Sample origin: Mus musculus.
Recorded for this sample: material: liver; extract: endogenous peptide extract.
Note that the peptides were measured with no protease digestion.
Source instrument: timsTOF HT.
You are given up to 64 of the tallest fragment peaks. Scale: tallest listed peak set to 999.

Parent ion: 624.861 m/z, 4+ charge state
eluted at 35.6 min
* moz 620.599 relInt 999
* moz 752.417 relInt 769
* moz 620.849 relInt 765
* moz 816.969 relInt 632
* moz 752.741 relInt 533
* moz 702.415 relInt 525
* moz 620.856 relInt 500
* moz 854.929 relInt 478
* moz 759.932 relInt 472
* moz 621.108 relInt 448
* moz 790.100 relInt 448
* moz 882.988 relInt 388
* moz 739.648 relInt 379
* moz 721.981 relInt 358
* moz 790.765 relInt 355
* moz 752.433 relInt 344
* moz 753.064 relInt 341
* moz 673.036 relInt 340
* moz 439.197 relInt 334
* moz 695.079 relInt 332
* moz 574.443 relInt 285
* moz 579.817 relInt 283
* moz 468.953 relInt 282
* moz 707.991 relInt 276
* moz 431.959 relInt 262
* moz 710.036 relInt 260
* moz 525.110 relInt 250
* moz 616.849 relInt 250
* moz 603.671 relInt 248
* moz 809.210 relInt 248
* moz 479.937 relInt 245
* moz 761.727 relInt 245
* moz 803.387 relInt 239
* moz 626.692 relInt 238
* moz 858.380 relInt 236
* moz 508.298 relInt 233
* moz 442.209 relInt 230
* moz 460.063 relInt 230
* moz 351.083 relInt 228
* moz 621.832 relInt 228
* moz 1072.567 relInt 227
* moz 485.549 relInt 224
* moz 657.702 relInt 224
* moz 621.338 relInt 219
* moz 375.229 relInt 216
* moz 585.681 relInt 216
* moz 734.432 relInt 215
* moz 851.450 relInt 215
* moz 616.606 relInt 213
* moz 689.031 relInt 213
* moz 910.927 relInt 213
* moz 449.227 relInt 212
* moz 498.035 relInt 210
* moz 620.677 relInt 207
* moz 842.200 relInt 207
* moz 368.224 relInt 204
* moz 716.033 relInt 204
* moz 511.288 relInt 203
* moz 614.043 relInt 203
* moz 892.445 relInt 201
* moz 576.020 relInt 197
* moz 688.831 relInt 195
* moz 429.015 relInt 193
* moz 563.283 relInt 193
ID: KILQNHMLDLRIANSKLFWR, strong, 90%
Modifications: none; Molecular formula: C114H186N34O27S; Bonds covered: 7 of 19; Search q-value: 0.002; Species: Mus musculus; Precursor neutral mass: 2495.415 Da; Order not fixed by the main ion series: L3-H6, M7-L8, L10-I12, A13-S15, K16-R20
Peak labels:
* moz 620.599 relInt 999 ion p-NH3 4+
* moz 752.417 relInt 769 ion y(18) 3+
* moz 620.849 relInt 765 ion p-NH3 4+ isotope
* moz 816.969 relInt 632 ion unknown
* moz 752.741 relInt 533 ion unknown
* moz 702.415 relInt 525 ion y(11) 2+
* moz 620.856 relInt 500 ion unknown
* moz 854.929 relInt 478 ion unknown
* moz 759.932 relInt 472 ion y(12) 2+
* moz 621.108 relInt 448 ion unknown
* moz 790.100 relInt 448 ion y(19) 3+
* moz 882.988 relInt 388 ion unknown
* moz 739.648 relInt 379 ion unknown
* moz 721.981 relInt 358 ion unknown
* moz 790.765 relInt 355 ion unknown
* moz 752.433 relInt 344 ion unknown
* moz 753.064 relInt 341 ion unknown
* moz 673.036 relInt 340 ion unknown
* moz 439.197 relInt 334 ion unknown
* moz 695.079 relInt 332 ion unknown
* moz 574.443 relInt 285 ion unknown
* moz 579.817 relInt 283 ion unknown
* moz 468.953 relInt 282 ion unknown
* moz 707.991 relInt 276 ion unknown
* moz 431.959 relInt 262 ion unknown
* moz 710.036 relInt 260 ion unknown
* moz 525.110 relInt 250 ion unknown
* moz 616.849 relInt 250 ion unknown
* moz 603.671 relInt 248 ion unknown
* moz 809.210 relInt 248 ion unknown
* moz 479.937 relInt 245 ion unknown
* moz 761.727 relInt 245 ion unknown
* moz 803.387 relInt 239 ion unknown
* moz 626.692 relInt 238 ion unknown
* moz 858.380 relInt 236 ion unknown
* moz 508.298 relInt 233 ion unknown
* moz 442.209 relInt 230 ion unknown
* moz 460.063 relInt 230 ion unknown
* moz 351.083 relInt 228 ion unknown
* moz 621.832 relInt 228 ion unknown
* moz 1072.567 relInt 227 ion unknown
* moz 485.549 relInt 224 ion unknown
* moz 657.702 relInt 224 ion unknown
* moz 621.338 relInt 219 ion unknown
* moz 375.229 relInt 216 ion y(5) 2+
* moz 585.681 relInt 216 ion unknown
* moz 734.432 relInt 215 ion b(6)
* moz 851.450 relInt 215 ion unknown
* moz 616.606 relInt 213 ion unknown
* moz 689.031 relInt 213 ion unknown
* moz 910.927 relInt 213 ion unknown
* moz 449.227 relInt 212 ion unknown
* moz 498.035 relInt 210 ion unknown
* moz 620.677 relInt 207 ion unknown
* moz 842.200 relInt 207 ion unknown
* moz 368.224 relInt 204 ion unknown
* moz 716.033 relInt 204 ion unknown
* moz 511.288 relInt 203 ion y(8) 2+
* moz 614.043 relInt 203 ion unknown
* moz 892.445 relInt 201 ion unknown
* moz 576.020 relInt 197 ion unknown
* moz 688.831 relInt 195 ion unknown
* moz 429.015 relInt 193 ion unknown
* moz 563.283 relInt 193 ion unknown